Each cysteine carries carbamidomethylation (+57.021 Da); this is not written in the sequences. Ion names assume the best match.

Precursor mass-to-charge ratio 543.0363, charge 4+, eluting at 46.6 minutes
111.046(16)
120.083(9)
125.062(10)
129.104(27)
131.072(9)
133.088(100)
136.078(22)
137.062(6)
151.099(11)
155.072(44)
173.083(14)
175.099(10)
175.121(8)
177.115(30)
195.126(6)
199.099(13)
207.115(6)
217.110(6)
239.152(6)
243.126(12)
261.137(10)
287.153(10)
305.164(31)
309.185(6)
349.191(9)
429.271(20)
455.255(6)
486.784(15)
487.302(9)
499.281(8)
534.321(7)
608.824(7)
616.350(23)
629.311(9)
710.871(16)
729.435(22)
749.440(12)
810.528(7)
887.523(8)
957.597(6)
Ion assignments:
y11²⁺	608.82
y13²⁺ +GF	710.87
a2	207.12
Imm-F	120.08
Imm-Y	136.08
First choice: YALSNSLGFGGHNAVVCFKK
Reliability: 60%
Alternative assignments: something unlisted, probability 40%

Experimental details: The sample: material: bacterial cells; medium: meat simulation medium; time: exponential growth phase. The proteins were cleaved with trypsin. Instrument used: Q Exactive HF-X. Fragmentation used: HCD.